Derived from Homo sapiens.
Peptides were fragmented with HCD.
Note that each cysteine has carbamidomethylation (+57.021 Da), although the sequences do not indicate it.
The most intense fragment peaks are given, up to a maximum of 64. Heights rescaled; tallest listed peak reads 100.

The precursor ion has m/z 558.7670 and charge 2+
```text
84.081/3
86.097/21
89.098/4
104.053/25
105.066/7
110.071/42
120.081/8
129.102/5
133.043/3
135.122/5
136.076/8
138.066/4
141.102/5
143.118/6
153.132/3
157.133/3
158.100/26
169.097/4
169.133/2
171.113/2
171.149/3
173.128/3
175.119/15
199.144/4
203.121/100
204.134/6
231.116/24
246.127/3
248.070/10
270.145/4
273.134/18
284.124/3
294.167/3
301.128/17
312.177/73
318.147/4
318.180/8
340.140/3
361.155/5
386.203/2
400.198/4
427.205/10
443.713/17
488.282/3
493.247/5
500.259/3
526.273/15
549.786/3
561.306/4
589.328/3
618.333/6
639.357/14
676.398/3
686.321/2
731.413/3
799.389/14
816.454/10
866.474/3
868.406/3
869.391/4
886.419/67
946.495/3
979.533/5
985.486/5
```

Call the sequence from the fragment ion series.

The precursor at m/z 558.7670 with charge 2+ has a neutral mass of 1115.519 Da.

Start at 19.018 (water plus a proton) and follow the y series from the C-terminus:
y1 175.119: +156.101 = R
y2 312.177: +137.058 = H
y3 427.205: +115.028 = D
y4 526.273: +99.068 = V
y5 639.357: +113.084 = L/I
y6 799.389: +160.032 = C(+57.02)
y7 886.419: +87.030 = S
y8 985.486: +99.067 = V
Remaining mass between the last y ion and MH+: 131.04 = M

Stepping through the b ions from the N-terminus, beginning from a proton (1.007):
b2 231.116: +230.109 = a mass that would fit E + T, or M + V
b3 318.147: +87.031 = S

The peptide matched here is MVSCLVDHR; its mass is calculated as 1115.522 Da. These steps cannot tell L from I.

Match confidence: very high
Explained peaks: 86.097 is immonium L/I, 104.053 is immonium M, 110.071 is immonium H, 133.043 is immonium C(cam), 175.119 is y_1, 203.121 is a_2, 231.116 is b_2, 248.070 is int(SC), 294.167 is y_2-H2O, 312.177 is y_2, 318.147 is b_3, 361.155 is int(SCL), 400.198 is y_6(2+), 427.205 is y_3, 443.713 is y_7(2+), 493.247 is y_8(2+), 526.273 is y_4, 639.357 is y_5, 799.389 is y_6, 868.406 is y_7-H2O, 869.391 is y_7-NH3, 886.419 is y_7, 985.486 is y_8